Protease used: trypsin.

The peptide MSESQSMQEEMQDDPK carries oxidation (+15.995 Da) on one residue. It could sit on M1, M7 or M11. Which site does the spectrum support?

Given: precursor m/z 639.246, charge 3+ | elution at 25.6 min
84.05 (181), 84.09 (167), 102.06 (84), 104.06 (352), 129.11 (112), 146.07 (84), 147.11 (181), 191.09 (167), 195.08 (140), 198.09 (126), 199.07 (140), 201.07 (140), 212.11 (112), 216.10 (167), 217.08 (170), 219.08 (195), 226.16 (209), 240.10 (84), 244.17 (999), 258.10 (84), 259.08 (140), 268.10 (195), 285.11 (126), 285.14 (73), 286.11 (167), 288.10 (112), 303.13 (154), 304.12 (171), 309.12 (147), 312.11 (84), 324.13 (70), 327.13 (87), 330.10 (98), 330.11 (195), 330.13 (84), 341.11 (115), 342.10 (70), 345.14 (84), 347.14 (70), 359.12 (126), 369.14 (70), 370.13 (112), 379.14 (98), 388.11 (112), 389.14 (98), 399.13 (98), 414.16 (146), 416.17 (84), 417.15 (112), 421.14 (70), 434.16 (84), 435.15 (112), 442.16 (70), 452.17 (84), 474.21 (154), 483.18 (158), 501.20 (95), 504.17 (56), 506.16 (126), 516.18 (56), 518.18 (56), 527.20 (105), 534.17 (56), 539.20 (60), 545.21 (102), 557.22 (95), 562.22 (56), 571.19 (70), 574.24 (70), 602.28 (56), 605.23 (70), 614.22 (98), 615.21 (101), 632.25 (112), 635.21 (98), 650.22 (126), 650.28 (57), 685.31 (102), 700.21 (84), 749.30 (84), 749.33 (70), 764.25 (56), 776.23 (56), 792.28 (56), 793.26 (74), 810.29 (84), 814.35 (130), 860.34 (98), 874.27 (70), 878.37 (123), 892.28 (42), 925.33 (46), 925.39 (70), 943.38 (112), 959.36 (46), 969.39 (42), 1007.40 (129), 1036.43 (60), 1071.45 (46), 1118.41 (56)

MSESQSMQEEM[Oxidation]QDDPK, with M11 as the site. Evidence: y6 at 749.30, y7 at 878.37 and y8 at 1007.40. Fits M11. Does not fit M7. The signal assigned to b2 at 219.08, y7 at 878.37 and y8 at 1007.40 is compatible with M11 and not with M1.

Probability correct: 99%
Peaks accounted for: 244.17 y2 | 219.08 b2 | 330.11 b3-H2O | 147.11 y1 | 191.09 a2 | 474.21 y4 | 201.07 b2-H2O | 1007.40 y8 | 359.12 int. QDD | 878.37 y7 | 435.15 b4 | 417.15 b4-H2O | 545.21 b5-H2O | 860.34 y7-H2O | 749.30 y6 | 347.14 int. QSM | 602.28 y5 | 764.25 b7-NH3 | 1118.41 y9-NH3